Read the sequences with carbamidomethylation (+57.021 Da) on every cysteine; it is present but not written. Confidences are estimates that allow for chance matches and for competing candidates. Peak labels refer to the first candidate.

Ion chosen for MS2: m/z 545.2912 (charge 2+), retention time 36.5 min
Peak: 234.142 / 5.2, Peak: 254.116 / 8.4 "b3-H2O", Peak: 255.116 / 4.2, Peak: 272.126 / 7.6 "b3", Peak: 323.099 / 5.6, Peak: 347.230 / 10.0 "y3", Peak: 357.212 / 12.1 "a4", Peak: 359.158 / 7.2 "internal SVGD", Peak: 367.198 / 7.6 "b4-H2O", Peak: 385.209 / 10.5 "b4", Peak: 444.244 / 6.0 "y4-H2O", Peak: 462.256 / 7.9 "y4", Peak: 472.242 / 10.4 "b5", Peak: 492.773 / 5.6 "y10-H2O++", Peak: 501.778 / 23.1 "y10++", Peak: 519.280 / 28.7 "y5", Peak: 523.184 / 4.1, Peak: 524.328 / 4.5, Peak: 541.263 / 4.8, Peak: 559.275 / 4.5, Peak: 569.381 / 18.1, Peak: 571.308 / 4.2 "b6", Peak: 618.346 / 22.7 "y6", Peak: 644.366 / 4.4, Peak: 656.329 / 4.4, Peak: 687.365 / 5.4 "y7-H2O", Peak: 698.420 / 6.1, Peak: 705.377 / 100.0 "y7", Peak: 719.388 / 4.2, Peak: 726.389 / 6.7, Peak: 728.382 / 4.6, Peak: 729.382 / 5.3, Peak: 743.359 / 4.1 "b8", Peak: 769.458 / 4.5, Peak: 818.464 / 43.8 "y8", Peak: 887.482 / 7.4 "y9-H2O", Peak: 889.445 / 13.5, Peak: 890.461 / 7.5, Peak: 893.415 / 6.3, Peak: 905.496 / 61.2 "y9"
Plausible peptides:
* SPSLSVGDISK, probability 0.99
Molecular formula: C46H80N12O18; Calculated monoisotopic mass: 1088.5714 Da; Mass error: -3.2 ppm; Share of listed intensity explained: 77%; Bond coverage: 8 of 10; Stretches of unproven order: I9-K11

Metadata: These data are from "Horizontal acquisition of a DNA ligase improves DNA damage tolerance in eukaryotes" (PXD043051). This one is from Adineta vaga. Conditions of this sample: material: whole animal soluble protein extract. Proteins were subjected to digestion with trypsin. The mass spectrometer was timsTOF Pro.